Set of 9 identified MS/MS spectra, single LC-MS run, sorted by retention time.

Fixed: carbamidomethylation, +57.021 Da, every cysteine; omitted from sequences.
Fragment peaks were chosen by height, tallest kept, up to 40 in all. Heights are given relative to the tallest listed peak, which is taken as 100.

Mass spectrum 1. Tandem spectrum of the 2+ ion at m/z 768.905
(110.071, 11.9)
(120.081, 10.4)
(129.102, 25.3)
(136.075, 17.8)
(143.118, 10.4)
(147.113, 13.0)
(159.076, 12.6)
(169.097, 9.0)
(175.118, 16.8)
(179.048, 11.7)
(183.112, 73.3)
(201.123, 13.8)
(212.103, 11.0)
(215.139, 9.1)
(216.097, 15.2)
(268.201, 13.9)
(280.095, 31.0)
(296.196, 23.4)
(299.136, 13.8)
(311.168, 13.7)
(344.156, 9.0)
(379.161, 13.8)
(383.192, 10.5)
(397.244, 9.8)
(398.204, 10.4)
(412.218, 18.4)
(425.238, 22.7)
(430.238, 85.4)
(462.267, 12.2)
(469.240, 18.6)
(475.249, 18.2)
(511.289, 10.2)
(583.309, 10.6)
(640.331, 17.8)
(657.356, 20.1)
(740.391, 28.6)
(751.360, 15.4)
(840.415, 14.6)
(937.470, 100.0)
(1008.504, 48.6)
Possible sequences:
#1 LSQTVAPPPTDPASR (prob. 90%)
Peaks accounted for: 159.076 is int. AS; 169.097 is int. AP; 175.118 is y1+; 183.112 is b2-H2O+; 201.123 is b2+; 216.097 is int. SQ; 311.168 is b3-H2O+; 412.218 is b4-H2O+; 430.238 is y4+; 469.240 is y9++; 511.289 is b5-H2O+; 583.309 is b6-NH3+; 840.415 is y8+; 937.470 is y9+; 1008.504 is y10+

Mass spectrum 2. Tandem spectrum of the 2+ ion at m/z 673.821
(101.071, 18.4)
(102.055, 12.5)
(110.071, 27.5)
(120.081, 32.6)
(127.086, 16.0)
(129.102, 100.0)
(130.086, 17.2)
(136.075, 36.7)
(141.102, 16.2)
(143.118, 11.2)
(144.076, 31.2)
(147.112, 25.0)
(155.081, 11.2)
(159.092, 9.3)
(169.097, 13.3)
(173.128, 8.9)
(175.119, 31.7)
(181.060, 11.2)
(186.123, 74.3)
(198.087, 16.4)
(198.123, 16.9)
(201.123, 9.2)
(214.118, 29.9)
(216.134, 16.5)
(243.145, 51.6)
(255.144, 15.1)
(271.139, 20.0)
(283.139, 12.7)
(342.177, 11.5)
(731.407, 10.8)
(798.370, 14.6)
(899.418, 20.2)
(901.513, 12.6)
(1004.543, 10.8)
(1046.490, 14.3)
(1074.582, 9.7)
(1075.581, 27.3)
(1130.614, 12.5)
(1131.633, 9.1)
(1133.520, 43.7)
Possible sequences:
#1 NVSFTYQSTGSR (prob. 90%)
Peaks accounted for: 101.071 is immonium Q; 120.081 is immonium F; 136.075 is immonium Y; 175.119 is y1+; 186.123 is a2+; 214.118 is b2+; 283.139 is b3-H2O+; 798.370 is y7+; 899.418 is y8+; 1046.490 is y9+; 1133.520 is y10+

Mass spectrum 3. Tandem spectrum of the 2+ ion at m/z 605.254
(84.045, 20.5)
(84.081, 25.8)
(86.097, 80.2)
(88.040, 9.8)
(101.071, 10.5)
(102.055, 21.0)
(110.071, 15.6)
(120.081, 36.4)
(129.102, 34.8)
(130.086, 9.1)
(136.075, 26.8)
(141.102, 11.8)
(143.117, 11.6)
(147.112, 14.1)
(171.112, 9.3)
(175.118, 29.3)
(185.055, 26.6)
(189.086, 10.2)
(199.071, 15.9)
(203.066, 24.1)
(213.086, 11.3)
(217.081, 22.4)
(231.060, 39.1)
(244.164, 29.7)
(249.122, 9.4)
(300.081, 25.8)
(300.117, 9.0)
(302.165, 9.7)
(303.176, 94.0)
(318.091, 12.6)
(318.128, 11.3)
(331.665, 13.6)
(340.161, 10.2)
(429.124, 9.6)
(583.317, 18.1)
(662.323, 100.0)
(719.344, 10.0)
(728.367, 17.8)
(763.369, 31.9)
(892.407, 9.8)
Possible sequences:
#1 DDSETPFDQR (prob. 99%)
Peaks accounted for: 84.045 is immonium E-H2O; 88.040 is a1+; 101.071 is immonium Q; 102.055 is immonium E; 120.081 is immonium F; 175.118 is y1+; 189.086 is int. SE-CO; 199.071 is int. SE-H2O; 203.066 is a2+; 217.081 is int. SE; 231.060 is b2+; 300.081 is b3-H2O+; 300.117 is int. SET-H2O; 303.176 is y2+; 318.091 is b3+; 318.128 is int. SET; 331.665 is y5++; 429.124 is b4-H2O+; 662.323 is y5+; 763.369 is y6+; 892.407 is y7+

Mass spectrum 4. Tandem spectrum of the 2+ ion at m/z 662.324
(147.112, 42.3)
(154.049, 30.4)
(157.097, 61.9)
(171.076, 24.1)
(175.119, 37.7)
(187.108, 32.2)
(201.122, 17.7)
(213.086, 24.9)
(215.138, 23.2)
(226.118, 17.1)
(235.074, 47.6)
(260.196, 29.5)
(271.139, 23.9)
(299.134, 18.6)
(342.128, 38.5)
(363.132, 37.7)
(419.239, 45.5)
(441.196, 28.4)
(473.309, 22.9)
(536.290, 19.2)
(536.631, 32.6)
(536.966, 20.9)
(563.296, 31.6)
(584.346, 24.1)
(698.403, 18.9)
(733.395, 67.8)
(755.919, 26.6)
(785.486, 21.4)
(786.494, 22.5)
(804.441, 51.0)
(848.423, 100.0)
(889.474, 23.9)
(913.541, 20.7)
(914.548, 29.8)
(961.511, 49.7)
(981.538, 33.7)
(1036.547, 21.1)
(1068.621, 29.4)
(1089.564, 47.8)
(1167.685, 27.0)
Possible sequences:
#1 SM(+15.99)QIDGSGLPFR (prob. 99%)
Peaks accounted for: 171.076 is b2-CH4SO+; 175.119 is y1+; 235.074 is b2+; 299.134 is b3-CH4SO+; 363.132 is b3+; 419.239 is y3+; 733.395 is y7+; 848.423 is y8+; 961.511 is y9+; 1089.564 is y10+

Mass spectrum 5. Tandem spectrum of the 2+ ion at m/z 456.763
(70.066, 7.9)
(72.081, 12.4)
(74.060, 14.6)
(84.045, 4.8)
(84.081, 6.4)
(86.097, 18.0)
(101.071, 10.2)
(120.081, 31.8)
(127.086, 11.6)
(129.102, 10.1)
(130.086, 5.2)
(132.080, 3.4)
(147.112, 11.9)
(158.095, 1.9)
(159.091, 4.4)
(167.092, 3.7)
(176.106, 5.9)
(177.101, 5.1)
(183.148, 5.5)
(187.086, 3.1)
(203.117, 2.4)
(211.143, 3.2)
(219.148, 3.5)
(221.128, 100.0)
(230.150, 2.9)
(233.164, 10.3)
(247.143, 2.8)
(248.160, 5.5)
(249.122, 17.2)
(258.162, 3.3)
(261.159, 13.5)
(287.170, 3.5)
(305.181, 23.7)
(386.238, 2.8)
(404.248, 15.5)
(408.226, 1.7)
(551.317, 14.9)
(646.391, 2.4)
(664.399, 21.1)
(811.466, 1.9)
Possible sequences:
#1 TFLFVGTK (prob. 99%)
Peaks accounted for: 72.081 is immonium V; 74.060 is a1+; 84.081 is immonium K-NH3; 86.097 is immonium L/I; 120.081 is immonium F; 129.102 is y1-H2O+; 130.086 is y1-NH3+; 147.112 is y1+; 219.148 is int. FV-CO; 221.128 is a2+; 230.150 is y2-H2O+; 233.164 is int. FL-CO; 247.143 is int. FV; 248.160 is y2+; 249.122 is b2+; 261.159 is int. FL; 287.170 is y3-H2O+; 305.181 is y3+; 386.238 is y4-H2O+; 404.248 is y4+; 408.226 is int. FLF; 551.317 is y5+; 646.391 is y6-H2O+; 664.399 is y6+; 811.466 is y7+

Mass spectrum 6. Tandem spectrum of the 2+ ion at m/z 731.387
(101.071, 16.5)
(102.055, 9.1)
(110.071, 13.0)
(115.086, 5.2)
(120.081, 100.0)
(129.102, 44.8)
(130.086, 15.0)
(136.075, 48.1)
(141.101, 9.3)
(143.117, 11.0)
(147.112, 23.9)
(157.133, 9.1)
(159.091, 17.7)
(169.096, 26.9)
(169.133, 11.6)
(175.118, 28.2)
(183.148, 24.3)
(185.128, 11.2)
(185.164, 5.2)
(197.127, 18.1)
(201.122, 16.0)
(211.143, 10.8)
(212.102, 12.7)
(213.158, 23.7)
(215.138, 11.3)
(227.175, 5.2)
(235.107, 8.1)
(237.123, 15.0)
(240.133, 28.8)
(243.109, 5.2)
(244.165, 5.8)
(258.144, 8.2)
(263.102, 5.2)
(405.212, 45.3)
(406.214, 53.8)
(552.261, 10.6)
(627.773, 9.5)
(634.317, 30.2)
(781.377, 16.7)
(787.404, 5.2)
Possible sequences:
#1 VPLEELFPNFEK (prob. 90%)
Peaks accounted for: 102.055 is immonium E; 120.081 is immonium F; 129.102 is y1-H2O+; 130.086 is y1-NH3+; 147.112 is y1+; 169.133 is a2+; 197.127 is b2+; 258.144 is y2-H2O+; 405.212 is y3-H2O+; 634.317 is y5+; 781.377 is y6+

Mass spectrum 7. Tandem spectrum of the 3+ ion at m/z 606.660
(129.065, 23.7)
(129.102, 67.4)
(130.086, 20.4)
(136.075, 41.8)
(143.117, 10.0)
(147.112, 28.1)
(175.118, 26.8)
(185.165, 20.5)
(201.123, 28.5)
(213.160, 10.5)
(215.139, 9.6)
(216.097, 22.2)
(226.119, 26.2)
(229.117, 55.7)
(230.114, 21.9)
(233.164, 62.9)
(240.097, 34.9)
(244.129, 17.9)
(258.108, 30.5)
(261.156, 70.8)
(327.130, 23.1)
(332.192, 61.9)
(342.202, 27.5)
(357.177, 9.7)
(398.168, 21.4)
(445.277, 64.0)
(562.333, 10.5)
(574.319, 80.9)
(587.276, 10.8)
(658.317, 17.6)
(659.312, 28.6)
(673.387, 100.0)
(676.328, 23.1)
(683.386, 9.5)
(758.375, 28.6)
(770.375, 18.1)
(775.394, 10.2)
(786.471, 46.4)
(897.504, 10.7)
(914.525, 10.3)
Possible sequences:
#1 FIENTAVEQLVELANK (prob. 99%)
Peaks accounted for: 129.102 is y1-H2O+; 130.086 is y1-NH3+; 147.112 is y1+; 185.165 is int. LV-CO; 201.123 is int. VE-CO; 213.160 is int. LV; 216.097 is int. NT; 229.117 is int. VE; 230.114 is int. EQ-CO; 233.164 is a2+; 240.097 is int. EQ-H2O; 244.129 is y2-NH3+; 258.108 is int. EQ; 261.156 is b2+; 332.192 is y3+; 342.202 is int. LVE; 357.177 is int. IEN; 445.277 is y4+; 574.319 is y5+; 587.276 is b5-H2O+; 658.317 is b6-H2O+; 673.387 is y6+; 676.328 is b6+; 758.375 is b7-NH3+; 775.394 is b7+; 786.471 is y7+; 897.504 is y8-NH3+; 914.525 is y8+

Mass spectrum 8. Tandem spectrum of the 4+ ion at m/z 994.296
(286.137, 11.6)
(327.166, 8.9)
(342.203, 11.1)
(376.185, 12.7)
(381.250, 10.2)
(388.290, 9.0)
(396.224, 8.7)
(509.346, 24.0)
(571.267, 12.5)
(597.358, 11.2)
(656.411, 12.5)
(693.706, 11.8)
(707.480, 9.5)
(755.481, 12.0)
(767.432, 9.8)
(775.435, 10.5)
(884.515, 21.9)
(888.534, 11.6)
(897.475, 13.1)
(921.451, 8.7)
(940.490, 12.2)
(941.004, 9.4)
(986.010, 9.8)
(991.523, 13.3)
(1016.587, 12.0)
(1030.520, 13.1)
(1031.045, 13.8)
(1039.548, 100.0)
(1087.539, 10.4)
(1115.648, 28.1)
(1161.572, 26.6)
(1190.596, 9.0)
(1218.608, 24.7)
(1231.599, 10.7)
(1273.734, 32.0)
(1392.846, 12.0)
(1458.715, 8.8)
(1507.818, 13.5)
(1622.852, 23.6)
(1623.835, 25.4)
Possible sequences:
#1 TSVGVELVVKPALVFLDEPTSGLDSFSAVQLCQVLKK (prob. 90%)
Peaks accounted for: 286.137 is int. GVE; 327.166 is b4-H2O+; 342.203 is int. VEL; 376.185 is int. FLD; 381.250 is int. PALV; 388.290 is y3+; 571.267 is int. PTSGLD; 767.432 is b8-H2O+; 775.435 is y6+; 884.515 is b9+; 888.534 is y7+; 940.490 is y17++; 1016.587 is y8+; 1031.045 is y19-NH3++; 1039.548 is y19++; 1115.648 is y9+; 1161.572 is y21++; 1273.734 is y11+; 1392.846 is b14+; 1507.818 is y13+; 1622.852 is y14+

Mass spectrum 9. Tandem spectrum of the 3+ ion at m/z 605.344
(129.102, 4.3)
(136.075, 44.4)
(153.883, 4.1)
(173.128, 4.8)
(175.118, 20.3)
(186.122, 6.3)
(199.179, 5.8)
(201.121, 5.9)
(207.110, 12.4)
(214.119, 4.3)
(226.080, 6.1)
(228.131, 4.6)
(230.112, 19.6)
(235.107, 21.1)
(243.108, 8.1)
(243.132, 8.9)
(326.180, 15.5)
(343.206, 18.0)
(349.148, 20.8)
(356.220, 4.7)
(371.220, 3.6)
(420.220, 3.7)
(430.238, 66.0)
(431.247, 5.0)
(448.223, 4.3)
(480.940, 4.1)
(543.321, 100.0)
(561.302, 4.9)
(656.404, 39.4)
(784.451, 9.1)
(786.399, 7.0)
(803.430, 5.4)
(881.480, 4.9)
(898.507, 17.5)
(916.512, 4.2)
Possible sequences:
#1 YANVLELLNQLISPAR (prob. 99%)
Peaks accounted for: 136.075 is immonium Y; 173.128 is int. IS-CO; 175.118 is y1+; 186.122 is int. NV-CO; 201.121 is int. IS; 207.110 is a2+; 214.119 is int. NV; 228.131 is int. LN; 235.107 is b2+; 243.108 is int. NQ; 243.132 is int. LE; 326.180 is y3-NH3+; 343.206 is y3+; 349.148 is b3+; 420.220 is a4+; 430.238 is y4+; 448.223 is b4+; 543.321 is y5+; 561.302 is b5+; 656.404 is y6+; 786.399 is b7-NH3+; 803.430 is b7+; 881.480 is y8-NH3+; 898.507 is y8+; 916.512 is b8+

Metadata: The analysed material came from Phaeodactylum tricornutum. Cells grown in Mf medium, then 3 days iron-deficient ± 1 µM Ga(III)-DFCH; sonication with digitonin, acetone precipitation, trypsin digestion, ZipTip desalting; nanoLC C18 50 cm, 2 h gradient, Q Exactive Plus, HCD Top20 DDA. Enzyme used for proteolysis: trypsin. Mass spectrometer used: Q Exactive Plus.